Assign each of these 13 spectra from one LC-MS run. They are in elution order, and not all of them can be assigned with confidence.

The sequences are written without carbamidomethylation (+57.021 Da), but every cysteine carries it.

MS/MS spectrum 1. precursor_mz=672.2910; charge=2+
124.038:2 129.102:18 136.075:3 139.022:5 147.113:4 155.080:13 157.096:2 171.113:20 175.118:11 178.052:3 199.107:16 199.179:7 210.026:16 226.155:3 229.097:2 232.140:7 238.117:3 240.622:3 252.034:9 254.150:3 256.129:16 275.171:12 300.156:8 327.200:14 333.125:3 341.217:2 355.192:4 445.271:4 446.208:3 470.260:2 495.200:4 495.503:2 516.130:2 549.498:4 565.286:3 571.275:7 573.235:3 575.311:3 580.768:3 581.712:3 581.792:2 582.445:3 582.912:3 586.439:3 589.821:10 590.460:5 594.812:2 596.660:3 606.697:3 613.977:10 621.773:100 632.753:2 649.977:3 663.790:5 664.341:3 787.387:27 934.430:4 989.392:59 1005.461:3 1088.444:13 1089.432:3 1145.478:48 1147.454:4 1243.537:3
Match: unidentified

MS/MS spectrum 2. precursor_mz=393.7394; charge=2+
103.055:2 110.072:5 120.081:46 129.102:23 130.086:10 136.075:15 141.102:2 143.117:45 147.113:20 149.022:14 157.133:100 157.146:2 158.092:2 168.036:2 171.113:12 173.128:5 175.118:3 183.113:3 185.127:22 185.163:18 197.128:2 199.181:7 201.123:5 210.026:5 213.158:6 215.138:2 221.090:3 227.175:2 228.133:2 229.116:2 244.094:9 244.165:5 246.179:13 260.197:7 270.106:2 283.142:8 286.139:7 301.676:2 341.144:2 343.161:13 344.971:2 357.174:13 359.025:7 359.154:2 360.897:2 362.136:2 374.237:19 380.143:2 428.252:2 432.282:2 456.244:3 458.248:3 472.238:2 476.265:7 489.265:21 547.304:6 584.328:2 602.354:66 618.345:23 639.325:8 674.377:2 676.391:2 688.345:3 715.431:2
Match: AIIDGAVK - 0.95
Peak assignments: 147.11 = y1+, 246.18 = y2+, 374.24 = y4+, 489.27 = y5+, 602.35 = y6+, 301.68 = y6++, 715.43 = y7+, 185.13 = b2+, 129.10 = y1-H2O+, 130.09 = y1-NH3+, 472.24 = y5-NH3+, 157.13 = a2+, 143.12 = internal-AV-CO, 171.11 = internal-AV, 199.18 = internal-II-CO, 201.12 = internal-ID-CO, 227.18 = internal-II, 228.13 = internal-GAV, 229.12 = internal-ID, 244.09 = internal-DGA, 286.14 = internal-IDG, 343.16 = internal-DGAV, 357.17 = internal-IDGA

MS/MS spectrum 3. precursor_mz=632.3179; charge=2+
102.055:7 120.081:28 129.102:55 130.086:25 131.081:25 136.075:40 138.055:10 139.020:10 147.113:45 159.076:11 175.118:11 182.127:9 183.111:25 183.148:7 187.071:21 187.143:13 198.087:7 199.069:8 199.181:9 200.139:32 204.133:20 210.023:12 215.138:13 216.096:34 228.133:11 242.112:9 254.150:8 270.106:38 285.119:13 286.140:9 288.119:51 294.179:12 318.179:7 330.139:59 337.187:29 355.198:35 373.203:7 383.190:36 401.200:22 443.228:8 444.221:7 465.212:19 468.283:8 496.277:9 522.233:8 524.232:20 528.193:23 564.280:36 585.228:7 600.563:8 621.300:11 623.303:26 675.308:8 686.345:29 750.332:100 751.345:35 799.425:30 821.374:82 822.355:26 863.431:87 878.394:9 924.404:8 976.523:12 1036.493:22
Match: unidentified

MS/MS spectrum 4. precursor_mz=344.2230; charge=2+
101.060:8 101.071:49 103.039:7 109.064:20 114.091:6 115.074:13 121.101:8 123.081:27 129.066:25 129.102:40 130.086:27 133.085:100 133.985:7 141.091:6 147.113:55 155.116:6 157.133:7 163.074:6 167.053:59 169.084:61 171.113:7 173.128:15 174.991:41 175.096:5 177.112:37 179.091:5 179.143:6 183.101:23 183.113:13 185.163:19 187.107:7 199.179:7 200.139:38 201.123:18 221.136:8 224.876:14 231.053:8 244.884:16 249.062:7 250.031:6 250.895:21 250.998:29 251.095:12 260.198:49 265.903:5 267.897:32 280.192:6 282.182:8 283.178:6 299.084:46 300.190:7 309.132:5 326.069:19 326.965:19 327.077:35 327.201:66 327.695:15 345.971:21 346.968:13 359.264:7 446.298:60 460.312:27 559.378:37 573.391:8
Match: GALSVLK - 0.85; else anything else - 0.15
Peak assignments: 147.11 = y1+, 260.20 = y2+, 359.26 = y3+, 446.30 = y4+, 559.38 = y5+, 280.19 = y5++, 129.07 = b2+, 129.10 = y1-H2O+, 130.09 = y1-NH3+, 101.07 = a2+, 282.18 = internal-LSV-H2O, 300.19 = internal-LSV

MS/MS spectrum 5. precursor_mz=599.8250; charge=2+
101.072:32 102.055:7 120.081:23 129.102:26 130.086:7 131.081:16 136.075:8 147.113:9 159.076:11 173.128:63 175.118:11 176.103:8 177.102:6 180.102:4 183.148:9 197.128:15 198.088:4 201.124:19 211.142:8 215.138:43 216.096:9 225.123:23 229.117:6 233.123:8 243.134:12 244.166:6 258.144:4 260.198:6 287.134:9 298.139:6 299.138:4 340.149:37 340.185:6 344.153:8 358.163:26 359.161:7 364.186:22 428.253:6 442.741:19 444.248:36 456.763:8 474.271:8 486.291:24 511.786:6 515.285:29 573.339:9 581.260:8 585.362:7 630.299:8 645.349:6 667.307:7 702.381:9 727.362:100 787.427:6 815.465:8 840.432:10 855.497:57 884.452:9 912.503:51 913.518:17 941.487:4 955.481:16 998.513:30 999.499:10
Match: EKGLSAHESLK - 0.40; else anything else - 0.60
Peak assignments: 147.11 = y1+, 260.20 = y2+, 442.74 = y8++, 941.49 = y9+, 258.14 = b2+, 428.25 = b4+, 515.29 = b5+, 129.10 = y1-H2O+, 130.09 = y1-NH3+, 298.14 = b3-NH3+, 102.06 = a1+

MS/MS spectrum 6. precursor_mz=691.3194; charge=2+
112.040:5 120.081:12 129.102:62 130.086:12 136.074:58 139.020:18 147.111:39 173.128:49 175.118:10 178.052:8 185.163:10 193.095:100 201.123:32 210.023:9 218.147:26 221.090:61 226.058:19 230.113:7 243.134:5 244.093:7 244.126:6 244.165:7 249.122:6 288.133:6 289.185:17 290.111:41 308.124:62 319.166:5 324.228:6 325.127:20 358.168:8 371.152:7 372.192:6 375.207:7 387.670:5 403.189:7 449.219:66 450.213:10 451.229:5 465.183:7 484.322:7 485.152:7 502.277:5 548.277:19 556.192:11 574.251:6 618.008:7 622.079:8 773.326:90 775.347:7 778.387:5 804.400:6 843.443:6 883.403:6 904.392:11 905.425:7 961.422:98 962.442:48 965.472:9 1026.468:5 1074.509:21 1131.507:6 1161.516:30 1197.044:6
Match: no confident match

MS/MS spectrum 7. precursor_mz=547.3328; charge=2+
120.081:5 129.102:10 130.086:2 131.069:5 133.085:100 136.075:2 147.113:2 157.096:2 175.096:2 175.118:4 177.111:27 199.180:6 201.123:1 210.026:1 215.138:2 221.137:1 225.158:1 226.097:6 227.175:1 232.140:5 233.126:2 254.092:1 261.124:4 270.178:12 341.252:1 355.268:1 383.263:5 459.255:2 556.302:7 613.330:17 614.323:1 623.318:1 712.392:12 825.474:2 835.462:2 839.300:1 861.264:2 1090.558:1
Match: no peptide assigned

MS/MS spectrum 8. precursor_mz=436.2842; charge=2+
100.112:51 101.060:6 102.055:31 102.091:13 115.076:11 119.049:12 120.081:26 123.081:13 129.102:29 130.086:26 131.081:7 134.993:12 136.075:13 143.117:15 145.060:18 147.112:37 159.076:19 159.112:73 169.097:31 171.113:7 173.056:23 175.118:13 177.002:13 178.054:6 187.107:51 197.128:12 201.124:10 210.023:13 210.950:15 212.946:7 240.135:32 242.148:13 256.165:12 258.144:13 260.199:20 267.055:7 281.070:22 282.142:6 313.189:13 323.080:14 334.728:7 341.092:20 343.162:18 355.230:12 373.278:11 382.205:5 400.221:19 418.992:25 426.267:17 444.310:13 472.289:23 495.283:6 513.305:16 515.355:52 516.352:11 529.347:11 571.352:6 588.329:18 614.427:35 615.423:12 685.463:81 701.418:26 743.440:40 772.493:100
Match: VSALLGIAK - 0.60; else anything else - 0.40
Peak assignments: 147.11 = y1+, 614.43 = y6+, 685.46 = y7+, 772.49 = y8+, 187.11 = b2+, 258.14 = b3+, 129.10 = y1-H2O+, 130.09 = y1-NH3+, 201.12 = y2-NH3+, 169.10 = b2-H2O+, 240.14 = b3-H2O+, 159.11 = a2+, 242.15 = internal-GIA

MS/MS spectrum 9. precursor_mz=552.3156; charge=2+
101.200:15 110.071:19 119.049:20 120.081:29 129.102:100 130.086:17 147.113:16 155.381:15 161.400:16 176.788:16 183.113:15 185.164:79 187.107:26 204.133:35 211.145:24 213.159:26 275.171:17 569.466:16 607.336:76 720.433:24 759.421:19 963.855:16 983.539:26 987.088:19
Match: not identified

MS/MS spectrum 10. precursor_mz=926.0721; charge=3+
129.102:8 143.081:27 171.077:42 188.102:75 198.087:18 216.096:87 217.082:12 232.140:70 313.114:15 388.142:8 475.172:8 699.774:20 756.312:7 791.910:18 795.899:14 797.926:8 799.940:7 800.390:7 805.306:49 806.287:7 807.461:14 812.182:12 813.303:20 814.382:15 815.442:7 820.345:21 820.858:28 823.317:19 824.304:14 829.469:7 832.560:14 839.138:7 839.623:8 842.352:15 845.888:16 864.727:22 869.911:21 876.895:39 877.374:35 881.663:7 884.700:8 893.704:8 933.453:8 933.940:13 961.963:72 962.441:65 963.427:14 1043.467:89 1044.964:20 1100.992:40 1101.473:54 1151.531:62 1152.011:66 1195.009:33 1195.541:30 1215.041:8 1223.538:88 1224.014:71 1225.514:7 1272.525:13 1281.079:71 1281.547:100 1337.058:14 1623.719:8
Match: no reliable match

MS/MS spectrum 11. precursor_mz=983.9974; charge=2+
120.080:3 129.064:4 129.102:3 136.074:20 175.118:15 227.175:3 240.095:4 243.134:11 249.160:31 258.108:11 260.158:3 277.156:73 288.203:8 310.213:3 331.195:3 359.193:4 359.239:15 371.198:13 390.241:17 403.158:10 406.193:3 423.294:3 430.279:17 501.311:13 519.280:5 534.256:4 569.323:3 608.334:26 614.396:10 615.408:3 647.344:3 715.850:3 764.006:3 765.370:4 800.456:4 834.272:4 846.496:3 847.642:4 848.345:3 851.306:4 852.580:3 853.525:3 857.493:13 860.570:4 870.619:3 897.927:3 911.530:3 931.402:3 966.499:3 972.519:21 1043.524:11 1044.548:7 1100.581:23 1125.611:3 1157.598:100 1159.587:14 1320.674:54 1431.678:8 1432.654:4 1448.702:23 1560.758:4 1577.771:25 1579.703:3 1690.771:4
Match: unidentified

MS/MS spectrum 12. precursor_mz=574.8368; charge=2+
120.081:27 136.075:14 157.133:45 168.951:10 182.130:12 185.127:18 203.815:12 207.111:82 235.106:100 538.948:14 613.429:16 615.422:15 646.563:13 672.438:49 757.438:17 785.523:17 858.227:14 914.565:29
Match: SFEIGTLLLR - 0.90
Peak assignments: 615.42 = y5+, 672.44 = y6+, 785.52 = y7+, 914.57 = y8+, 235.11 = b2+, 207.11 = a2+, 120.08 = immonium F

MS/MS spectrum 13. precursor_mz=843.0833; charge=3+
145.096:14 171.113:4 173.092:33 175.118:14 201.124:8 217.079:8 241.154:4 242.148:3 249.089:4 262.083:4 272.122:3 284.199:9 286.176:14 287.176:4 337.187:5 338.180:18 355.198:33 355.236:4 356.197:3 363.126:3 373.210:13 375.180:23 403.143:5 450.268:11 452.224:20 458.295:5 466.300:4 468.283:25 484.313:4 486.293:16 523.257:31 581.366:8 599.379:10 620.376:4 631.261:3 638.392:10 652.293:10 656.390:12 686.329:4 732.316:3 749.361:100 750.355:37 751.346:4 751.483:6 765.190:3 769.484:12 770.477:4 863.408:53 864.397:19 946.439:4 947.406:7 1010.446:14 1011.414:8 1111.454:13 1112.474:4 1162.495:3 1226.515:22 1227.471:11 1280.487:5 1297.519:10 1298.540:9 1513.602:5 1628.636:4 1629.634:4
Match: unknown

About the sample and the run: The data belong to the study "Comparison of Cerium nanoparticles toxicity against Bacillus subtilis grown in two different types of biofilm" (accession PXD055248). Organism of origin: Bacillus subtilis. Cell pellets lysed in urea/CTAB buffer, proteins embedded in photopolymerised polyacrylamide plugs, reduced, alkylated, in-gel trypsin digestion; nanoLC C18 (nanoACQUITY) coupled to Q Exactive Plus, positive mode, top-10 data-dependent HCD. Recorded for this sample: strain: NCIB3610. The protein sample was treated with trypsin for digestion.